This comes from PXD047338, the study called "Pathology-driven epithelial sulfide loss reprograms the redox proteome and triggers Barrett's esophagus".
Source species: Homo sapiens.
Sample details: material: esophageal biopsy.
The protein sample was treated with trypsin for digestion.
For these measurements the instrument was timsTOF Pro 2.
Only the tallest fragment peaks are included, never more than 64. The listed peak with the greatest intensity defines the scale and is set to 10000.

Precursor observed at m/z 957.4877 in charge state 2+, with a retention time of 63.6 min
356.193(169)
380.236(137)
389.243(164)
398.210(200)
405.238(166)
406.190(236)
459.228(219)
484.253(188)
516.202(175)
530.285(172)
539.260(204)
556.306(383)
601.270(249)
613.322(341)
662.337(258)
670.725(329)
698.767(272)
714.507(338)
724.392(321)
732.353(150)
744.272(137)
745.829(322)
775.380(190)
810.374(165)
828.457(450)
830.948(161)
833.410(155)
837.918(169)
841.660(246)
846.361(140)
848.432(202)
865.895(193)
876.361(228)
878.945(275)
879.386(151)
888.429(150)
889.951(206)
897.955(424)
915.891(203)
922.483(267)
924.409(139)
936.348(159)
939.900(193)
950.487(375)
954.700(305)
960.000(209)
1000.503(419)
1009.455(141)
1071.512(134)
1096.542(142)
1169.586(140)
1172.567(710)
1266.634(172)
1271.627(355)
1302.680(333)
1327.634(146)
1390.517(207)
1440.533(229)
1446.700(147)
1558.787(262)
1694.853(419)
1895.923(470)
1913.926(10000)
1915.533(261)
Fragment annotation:
b5 356.193
b7 556.306
y5 613.322
b9-H2O 724.392
b20²⁺ 897.955
b13 1000.503
y12 1172.567
y13 1271.627
y16 1558.787
Best hit: AIGGGLSSVGGGSSTIKYTTT (0.90)
Modifications: none
Monoisotopic mass: 1912.9742 Da
Cleavages seen: 7 of 20
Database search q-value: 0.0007
Measured neutral mass: 1912.961 Da
Specificity: one end was not made by the enzyme
Stretches of unproven order: A1-G5, L6-S7, G10-S13, S14-I16, K17-T20